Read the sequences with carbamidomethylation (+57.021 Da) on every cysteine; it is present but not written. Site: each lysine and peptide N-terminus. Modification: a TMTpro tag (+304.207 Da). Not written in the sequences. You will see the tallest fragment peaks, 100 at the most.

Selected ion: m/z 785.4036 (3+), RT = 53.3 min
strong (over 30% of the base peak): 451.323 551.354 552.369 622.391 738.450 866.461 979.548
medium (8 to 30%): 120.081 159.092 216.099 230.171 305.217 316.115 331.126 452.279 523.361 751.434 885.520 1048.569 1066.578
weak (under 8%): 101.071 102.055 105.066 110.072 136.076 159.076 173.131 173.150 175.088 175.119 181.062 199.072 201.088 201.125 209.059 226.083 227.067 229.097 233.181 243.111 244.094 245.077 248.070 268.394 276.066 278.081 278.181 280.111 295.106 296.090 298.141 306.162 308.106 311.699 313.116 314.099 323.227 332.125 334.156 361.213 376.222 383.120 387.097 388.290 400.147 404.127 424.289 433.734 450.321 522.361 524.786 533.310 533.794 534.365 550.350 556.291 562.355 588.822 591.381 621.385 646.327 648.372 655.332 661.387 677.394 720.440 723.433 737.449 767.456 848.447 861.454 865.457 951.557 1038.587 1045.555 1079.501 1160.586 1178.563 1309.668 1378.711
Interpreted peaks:
| m/z | ion |
|---|---|
| 101.07 | imm. Q |
| 102.06 | imm. E |
| 120.08 | imm. F |
| 159.09 | imm. W |
| 173.13 | internal LS-28 |
| 201.09 | internal AE |
| 201.13 | internal LS |
| 216.10 | internal SQ |
| 227.07 | internal ED-18 |
| 244.09 | internal QD |
| 245.08 | internal ED |
| 248.07 | internal DC-28 |
| 276.07 | internal DC |
| 280.11 | internal CF-28 |
| 305.22 | tag ion |
| 306.16 | internal FW-28 |
| 308.11 | internal CF |
| 313.12 | internal SQD-18 |
| 316.12 | internal AED |
| 331.13 | internal SQD |
| 334.16 | internal FW |
| 361.21 | y(3)-17^2 |
| 404.13 | internal QDC |
| 424.29 | a(1) |
| 451.32 | y(1) |
| 523.36 | a(2) |
| 534.37 | y(2)-18 |
| 551.35 | b(2) |
| 552.37 | y(2) |
| 622.39 | b(3) |
| 720.44 | y(3)-18 |
| 738.45 | y(3) |
| 751.43 | b(4) |
| 848.45 | b(5)-18 |
| 866.46 | b(5) |
| 885.52 | y(4) |
| 951.56 | a(6) |
| 979.55 | b(6) |
| 1038.59 | a(7) |
| 1045.56 | y(5) |
| 1048.57 | b(7)-18 |
| 1066.58 | b(7) |
| 1160.59 | y(6) |
| 1309.67 | b(9) |
Putative peptide: FVAEDLSQDCFWTK
How sure: fairly confident, 90%
Molecular formula: C95[13C]14H162N20[15N]4O31S
Calculated mass: 2353.1910 Da
Precursor mass error: -0.8 ppm
Share of listed intensity explained: 77%
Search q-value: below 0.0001
From protein: Protein diaphanous homolog 1 (Diaph1, O08808)
Protein positions: 770-783
Species: Mus musculus

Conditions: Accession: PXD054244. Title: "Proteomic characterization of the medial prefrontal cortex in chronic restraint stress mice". The sample was prepared from Mus musculus. Sample details: material: medial prefrontal cortex. Peptides were produced with trypsin as the protease. For these measurements the instrument was Orbitrap Fusion Lumos.